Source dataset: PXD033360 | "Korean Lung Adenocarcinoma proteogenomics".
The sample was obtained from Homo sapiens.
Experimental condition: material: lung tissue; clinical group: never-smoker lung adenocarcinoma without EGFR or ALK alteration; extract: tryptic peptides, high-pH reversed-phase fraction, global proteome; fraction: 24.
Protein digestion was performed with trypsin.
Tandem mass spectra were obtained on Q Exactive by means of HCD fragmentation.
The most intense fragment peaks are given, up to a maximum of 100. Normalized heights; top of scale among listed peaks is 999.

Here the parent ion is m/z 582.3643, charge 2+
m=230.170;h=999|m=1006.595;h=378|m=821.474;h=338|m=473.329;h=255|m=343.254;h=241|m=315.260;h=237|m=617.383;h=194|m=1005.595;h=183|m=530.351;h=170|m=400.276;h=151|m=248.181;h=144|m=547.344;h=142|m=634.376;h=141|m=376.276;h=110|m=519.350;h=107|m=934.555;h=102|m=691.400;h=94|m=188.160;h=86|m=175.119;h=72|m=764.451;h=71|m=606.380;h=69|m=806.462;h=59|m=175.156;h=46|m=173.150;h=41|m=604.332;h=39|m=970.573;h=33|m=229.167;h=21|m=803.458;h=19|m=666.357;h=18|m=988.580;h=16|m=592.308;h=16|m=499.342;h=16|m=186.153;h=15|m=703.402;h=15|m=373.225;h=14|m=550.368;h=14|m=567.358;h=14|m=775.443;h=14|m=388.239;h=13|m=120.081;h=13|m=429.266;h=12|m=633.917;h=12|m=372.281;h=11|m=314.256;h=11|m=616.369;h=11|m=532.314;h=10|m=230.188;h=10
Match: (+229.16)-IGFSGPK(+229.16), 99%
Modifications: a TMT 6/10/11-plex tag on the N-terminus and a TMT 6/10/11-plex tag on K7 | Molecular formula: C49[13C]8H92N10[15N]2O13 | Calculated mass: 1162.7116 Da | Explained intensity: 70% | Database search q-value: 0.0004 | From protein: Neuroblast differentiation-associated protein AHNAK (AHNAK, Q09666) | Residues: 4930-4936 | Species: Homo sapiens | Measured neutral mass: 1162.714 Da
Labelled peaks:
mz,ion
120.081,immonium F
230.170,tag ion
315.260,a(1)
343.254,b(1)
372.281,a(2)
376.276,y(1)
400.276,b(2)
473.329,y(2)
519.350,a(3)
530.351,y(3)
547.344,b(3)
606.380,a(4)
616.369,b(4)-H2O
617.383,y(4)
634.376,b(4)
691.400,b(5)
764.451,y(5)
803.458,y(6)-H2O
821.474,y(6)